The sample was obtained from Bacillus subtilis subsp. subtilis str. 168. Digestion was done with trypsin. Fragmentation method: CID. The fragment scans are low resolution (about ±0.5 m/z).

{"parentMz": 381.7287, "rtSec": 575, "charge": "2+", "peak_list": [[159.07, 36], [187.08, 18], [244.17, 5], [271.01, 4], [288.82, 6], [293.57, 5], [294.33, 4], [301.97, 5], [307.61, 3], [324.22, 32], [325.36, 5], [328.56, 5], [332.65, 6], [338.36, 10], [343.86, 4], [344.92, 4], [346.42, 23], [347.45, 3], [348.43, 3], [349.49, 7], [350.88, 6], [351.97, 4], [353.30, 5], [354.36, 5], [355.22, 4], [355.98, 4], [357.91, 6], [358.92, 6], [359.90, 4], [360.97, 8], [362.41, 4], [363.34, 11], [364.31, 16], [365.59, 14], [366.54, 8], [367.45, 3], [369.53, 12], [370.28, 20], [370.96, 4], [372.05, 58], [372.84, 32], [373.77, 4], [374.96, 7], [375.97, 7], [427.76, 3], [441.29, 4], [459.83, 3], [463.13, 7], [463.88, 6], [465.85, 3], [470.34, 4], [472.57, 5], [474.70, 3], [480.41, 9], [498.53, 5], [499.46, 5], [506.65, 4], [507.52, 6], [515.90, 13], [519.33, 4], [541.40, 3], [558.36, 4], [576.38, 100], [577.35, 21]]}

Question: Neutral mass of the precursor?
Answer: 761.443 Da. Working: subtract the proton mass 1.00728 from the m/z, then multiply by 2.

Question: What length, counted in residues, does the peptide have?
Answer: 7 amino acid residues.

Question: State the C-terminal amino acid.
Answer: The residue is lysine (K).

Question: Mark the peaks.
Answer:
* 372.05 = y3
* 576.38 = y5
* 338.36 = y6++
* 187.08 = b2
* 159.07 = a2
* 577.35 = y5 13C

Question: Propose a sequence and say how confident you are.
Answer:
* SVGFKPK (prob. 90%)

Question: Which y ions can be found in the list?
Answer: y3, y5 and y6.